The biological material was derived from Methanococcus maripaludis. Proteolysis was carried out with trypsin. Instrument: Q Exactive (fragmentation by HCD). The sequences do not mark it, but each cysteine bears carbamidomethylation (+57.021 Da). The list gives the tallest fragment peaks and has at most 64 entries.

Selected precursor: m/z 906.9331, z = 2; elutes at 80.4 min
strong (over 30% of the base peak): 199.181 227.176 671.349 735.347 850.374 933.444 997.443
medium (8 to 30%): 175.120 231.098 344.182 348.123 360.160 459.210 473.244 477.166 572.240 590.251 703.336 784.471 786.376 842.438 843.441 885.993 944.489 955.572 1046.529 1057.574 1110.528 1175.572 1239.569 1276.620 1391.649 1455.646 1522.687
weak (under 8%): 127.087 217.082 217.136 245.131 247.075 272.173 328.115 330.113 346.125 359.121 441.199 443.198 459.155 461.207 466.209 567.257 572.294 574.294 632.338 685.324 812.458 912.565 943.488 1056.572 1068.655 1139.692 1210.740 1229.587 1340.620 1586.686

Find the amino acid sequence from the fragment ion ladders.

A precursor at m/z 906.9331 with charge 2+ means a neutral mass of 1811.852 Da.

y series | from C-terminus | start H2O + H+ (19.018):
y1 175.120: +156.102 = R
y? 466.209: +291.089 = a gap that could be C(+57.02) + M
y? 567.257: +101.048 = T
y? 735.347: +168.090 = a gap that could be A + P
y? 850.374: +115.027 = D
y? 997.443: +147.069 = F
y? 1110.528: +113.085 = L/I
y? 1239.569: +129.041 = E
y? 1340.620: +101.051 = T
y? 1455.646: +115.026 = D
y? 1586.686: +131.040 = M
Delta (MH+ - last y): 226.17 = tentatively L/I + L/I

The b ions, taken from the N-terminus, build up from a proton (1.007):
b2 227.176: +226.169 = tentatively L/I + L/I
b4 473.244: +246.068 = a gap that could be D + M
b5 574.294: +101.050 = T
b6 703.336: +129.042 = E
b? 1175.572: +472.236 = an unassigned stretch

b 1175.572 plus y 735.347 differs from the neutral mass plus two protons by 97.05 = P
b 1175.572 plus y 567.257 differs from the neutral mass plus two protons by 71.04 = A

Partial sequence: <gap 226.169>MDTELFDPAT<gap 291.089>R. Leu and Ile weigh the same, so both are written L.

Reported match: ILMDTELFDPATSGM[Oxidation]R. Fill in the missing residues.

IL weighs 226.168, for the gap of 226.169.
SGM[Oxidation] weighs 291.089, for the gap of 291.089.
The whole peptide comes to 1811.843 Da, against 1811.852 measured.

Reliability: firm
Fragment annotation:
175.120 → y1
199.181 → a2
217.082 → internal DT
217.136 → internal LM-CO
227.176 → b2
231.098 → internal TE
245.131 → internal LM
247.075 → internal MD
328.115 → internal DTE-H2O
330.113 → internal MDT-H2O
344.182 → internal TEL
346.125 → internal DTE
348.123 → internal MDT
360.160 → internal LMD
459.210 → internal DTEL
461.207 → internal LMDT
466.209 → y4
473.244 → b4
477.166 → internal MDTE
567.257 → y5
574.294 → b5
671.349 → y7-CH4SO
685.324 → b6-H2O
703.336 → b6
735.347 → y7
786.376 → y8-CH4SO
850.374 → y8
933.444 → y9-CH4SO
997.443 → y9
1046.529 → y10-CH4SO
1110.528 → y10
1175.572 → b10
1239.569 → y11
1276.620 → y12-CH4SO
1340.620 → y12
1391.649 → y13-CH4SO
1455.646 → y13
1522.687 → y14-CH4SO
1586.686 → y14